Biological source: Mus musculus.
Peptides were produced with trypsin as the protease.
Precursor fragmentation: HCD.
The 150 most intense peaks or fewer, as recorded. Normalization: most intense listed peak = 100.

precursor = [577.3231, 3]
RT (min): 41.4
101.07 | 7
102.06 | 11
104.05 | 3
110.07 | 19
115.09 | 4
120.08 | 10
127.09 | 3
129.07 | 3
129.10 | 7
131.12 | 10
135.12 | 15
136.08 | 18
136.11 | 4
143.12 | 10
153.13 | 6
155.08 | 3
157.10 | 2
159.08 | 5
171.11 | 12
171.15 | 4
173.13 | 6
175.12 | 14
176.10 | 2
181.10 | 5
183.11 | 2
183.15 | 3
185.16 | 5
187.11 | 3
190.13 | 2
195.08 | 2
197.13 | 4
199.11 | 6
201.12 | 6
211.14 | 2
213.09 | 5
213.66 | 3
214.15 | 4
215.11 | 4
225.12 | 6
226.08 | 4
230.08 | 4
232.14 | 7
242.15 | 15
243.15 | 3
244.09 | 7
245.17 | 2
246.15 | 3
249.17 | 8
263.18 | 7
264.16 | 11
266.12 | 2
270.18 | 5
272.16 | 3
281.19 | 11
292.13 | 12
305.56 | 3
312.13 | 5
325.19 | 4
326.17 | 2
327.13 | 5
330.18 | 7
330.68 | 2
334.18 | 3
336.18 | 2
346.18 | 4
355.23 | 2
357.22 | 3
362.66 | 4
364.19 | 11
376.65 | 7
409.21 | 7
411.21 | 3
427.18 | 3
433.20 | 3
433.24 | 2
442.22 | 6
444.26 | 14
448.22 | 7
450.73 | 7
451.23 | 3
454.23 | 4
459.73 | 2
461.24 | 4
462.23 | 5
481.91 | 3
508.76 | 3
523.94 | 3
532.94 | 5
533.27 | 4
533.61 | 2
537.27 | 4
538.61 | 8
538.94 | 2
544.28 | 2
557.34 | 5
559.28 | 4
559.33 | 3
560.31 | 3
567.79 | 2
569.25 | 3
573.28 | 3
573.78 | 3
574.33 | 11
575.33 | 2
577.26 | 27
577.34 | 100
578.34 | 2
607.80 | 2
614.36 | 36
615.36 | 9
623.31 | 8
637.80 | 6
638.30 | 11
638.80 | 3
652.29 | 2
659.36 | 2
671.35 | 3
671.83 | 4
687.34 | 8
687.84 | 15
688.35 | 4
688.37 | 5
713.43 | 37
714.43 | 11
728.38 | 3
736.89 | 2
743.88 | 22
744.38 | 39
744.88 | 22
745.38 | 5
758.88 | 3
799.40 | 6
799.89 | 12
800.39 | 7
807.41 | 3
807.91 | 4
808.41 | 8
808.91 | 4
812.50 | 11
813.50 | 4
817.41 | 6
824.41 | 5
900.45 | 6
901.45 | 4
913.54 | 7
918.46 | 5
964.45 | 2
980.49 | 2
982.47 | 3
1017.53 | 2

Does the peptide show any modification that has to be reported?
Yes, it has a heavy SILAC label on K2 and a heavy SILAC label on K15.

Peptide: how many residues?
15 residues.

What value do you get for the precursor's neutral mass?
Multiplying (m/z − 1.00728) by 3 gives a neutral mass of 1728.947 Da.

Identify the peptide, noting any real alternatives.
NK(+6)DPLNETVVGLYQK(+6)
How sure: 99%

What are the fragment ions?
101.07: immonium Q
102.06: immonium E
135.12: y1-H2O
136.08: immonium Y
136.11: y1-NH3
153.13: y1
232.14: b2-NH3
249.17: b2
263.18: y2-H2O
264.16: y2-NH3
270.18: int(VGL)
281.19: y2
325.19: int(PLN)
326.17: int(DPL)
334.18: int(GLY)
336.18: b6-NH3^2
346.18: b3-H2O
357.22: y6^2
364.19: b3
409.21: b7^2
433.24: int(VGLY)
444.26: y3
450.73: b8-H2O^2
451.23: b8-H2O^2 13C
454.23: int(PLNE)
459.73: b8^2
461.24: b4
462.23: int(GLYQ)
557.34: y4
574.33: b5
575.33: b5 13C
614.36: y5
615.36: y5 13C
671.35: b6-NH3
688.37: b6
713.43: y6
714.43: y6 13C
799.40: b7-H2O
812.50: y7
813.50: y7 13C
817.41: b7
900.45: b8-H2O
901.45: b8-H2O 13C
913.54: y8
918.46: b8
1017.53: b9

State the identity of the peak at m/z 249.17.
The signal at m/z 249.17 corresponds to b2, namely the first 2 residues (NK), charge 1+.

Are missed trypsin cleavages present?
The peptide contains none.